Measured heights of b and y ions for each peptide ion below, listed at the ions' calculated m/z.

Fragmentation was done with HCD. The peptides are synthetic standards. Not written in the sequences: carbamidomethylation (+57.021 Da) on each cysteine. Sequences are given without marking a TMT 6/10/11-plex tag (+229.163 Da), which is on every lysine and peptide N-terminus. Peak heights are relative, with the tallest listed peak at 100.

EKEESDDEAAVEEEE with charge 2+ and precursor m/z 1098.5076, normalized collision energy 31
148.060 11 y1
277.103 8 y2
359.213 5 b1
406.146 6 y3
535.188 3 y4
634.257 2 y5
646.325 31 b7^2+
705.294 2 y6
710.846 54 b8^2+
716.471 2 b2
746.364 45 b9^2+
781.883 100 b10^2+
831.417 54 b11^2+
845.513 5 b3
895.938 72 b12^2+
960.460 45 b13^2+
974.556 4 b4
1024.981 25 b14^2+
1176.615 4 b6
1291.642 3 b7
1420.684 4 b8
1491.722 3 b9
1562.759 3 b10

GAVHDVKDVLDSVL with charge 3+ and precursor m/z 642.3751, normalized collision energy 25
132.102 20 y1
231.170 20 y2
297.682 27 b4^2+
318.202 13 y3
355.195 47 b5^2+
404.729 13 b6^2+
583.358 67 b7^2+
594.356 13 b4
640.872 40 b8^2+
690.406 73 b9^2+
746.948 53 b10^2+
804.461 67 b11^2+
847.978 100 b12^2+
897.512 33 b13^2+

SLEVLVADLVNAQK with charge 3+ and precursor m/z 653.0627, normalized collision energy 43
317.202 5 b1
376.276 37 y1
430.286 7 b2
504.334 31 y2
559.329 48 b3
575.371 24 y3
658.397 100 b4
689.414 40 y4
771.481 98 b5
788.483 10 y5
870.550 17 b6
941.587 6 b7
1056.614 37 b8

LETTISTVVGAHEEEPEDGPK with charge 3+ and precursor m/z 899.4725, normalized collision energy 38
343.254 11 b1
376.276 17 y1
436.240 2 y6^2+
472.297 15 b2
473.328 19 y2
530.350 100 y3
573.345 10 b3
645.377 12 y4
674.392 30 b4
698.333 5 y10^2+
719.909 8 b12^2+
774.419 5 y5
784.430 11 b13^2+
787.476 22 b5
848.951 7 b14^2+
871.472 49 y6
874.508 14 b6
913.473 5 b15^2+
975.556 17 b7
1000.515 7 y7
1074.624 12 b8
1112.545 1 b19^2+
1129.557 7 y8
1173.693 9 b9
1230.714 12 b10
1258.600 6 y9
1301.751 11 b11
1395.659 3 y10
1523.718 1 y12

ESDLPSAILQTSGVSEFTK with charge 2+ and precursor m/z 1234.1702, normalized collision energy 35
359.213 13 b1
376.276 21 y1
446.245 6 b2
477.323 14 y2
561.272 100 b3
624.392 17 y3
674.356 45 b4
753.434 8 y4
771.409 4 b5
840.466 25 y5
858.441 11 b6
897.496 2 y15^2+
929.478 25 b7
939.535 5 y6
996.556 14 y7
1042.562 28 b8
1083.588 17 y8
1155.646 14 b9
1184.636 22 y9
1283.704 11 b10
1312.695 16 y10
1384.752 4 b11
1425.779 23 y11
1538.863 7 y12
1609.900 5 y13
1627.874 3 b14
1696.932 3 y14
1793.985 19 y15
1907.069 8 y16

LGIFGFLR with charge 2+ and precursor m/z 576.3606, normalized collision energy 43
175.119 100 y1
288.203 8 y2
343.254 23 b1
400.276 34 b2
435.271 3 y3
492.293 7 y4
513.360 39 b3
639.361 8 y5
660.428 14 b4
717.450 49 b5
752.445 3 y6
809.467 20 y7
864.518 15 b6

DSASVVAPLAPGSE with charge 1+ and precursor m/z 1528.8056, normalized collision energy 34
235.092 2 y2
292.114 1 y3
345.197 8 b1
389.167 35 y4
432.229 6 b2
460.204 8 y5
503.266 13 b3
590.298 39 b4
670.341 6 y7
689.367 70 b5
741.378 3 y8
788.435 97 b6
859.472 100 b7
956.525 7 b8
1069.609 20 b9
1140.646 15 b10